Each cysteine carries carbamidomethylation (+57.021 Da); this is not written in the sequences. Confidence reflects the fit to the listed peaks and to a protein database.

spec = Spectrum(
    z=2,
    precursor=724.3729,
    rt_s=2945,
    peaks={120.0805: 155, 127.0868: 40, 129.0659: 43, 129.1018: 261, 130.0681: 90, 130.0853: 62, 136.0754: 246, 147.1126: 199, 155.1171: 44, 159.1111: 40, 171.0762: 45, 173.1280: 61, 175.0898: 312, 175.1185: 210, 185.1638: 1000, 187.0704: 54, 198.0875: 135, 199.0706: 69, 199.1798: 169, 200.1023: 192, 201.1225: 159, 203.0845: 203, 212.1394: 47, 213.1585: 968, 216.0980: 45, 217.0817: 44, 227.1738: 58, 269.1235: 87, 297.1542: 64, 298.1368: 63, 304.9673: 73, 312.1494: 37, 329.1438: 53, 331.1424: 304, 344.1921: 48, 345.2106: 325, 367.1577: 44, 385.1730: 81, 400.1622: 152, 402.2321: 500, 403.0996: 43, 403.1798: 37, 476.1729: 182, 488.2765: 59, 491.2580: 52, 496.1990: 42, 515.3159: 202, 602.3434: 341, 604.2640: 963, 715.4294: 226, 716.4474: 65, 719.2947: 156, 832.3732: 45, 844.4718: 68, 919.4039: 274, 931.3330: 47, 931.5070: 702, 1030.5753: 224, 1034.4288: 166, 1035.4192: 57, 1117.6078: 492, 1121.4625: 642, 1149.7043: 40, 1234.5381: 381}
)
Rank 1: MAQSVSELSLGPTK
Posterior probability: 0.99
Mods: none
Calculated monoisotopic mass: 1446.7388 Da
Precursor error: -5.2 ppm
Matched intensity: 51%
Backbone bonds with an ion: 11 of 13
Measured neutral mass: 1446.731 Da
Order not fixed by the main ion series: M1-A2, P12-T13
Assignments: 604.2640 b6; 931.5070 y9; 402.2321 y4; 1117.6078 y11; 602.3434 y6; 345.2106 y3; 175.0898 a2; 331.1424 b3; 129.1018 y1-H2O; 715.4294 y7; 1030.5753 y10; 203.0845 b2; 515.3159 y5; 147.1126 y1; 200.1023 int. AQ; 201.1225 int. LS; 400.1622 b4-H2O; 198.0875 int. QS-H2O; 199.0706 int. SE-H2O; 844.4718 y8; 130.0853 y1-NH3; 173.1280 int. LS-CO; 216.0980 int. QS; 217.0817 int. SE; 403.1798 int. SVSE

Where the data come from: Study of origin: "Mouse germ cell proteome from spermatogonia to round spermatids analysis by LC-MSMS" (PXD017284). The sample analysed here came from Mus musculus. Recorded for this sample: material: male germ cells; fraction: fraction 3. The digest was prepared with trypsin. The peptide ions were fragmented by HCD; the mass spectrometer was Q Exactive HF.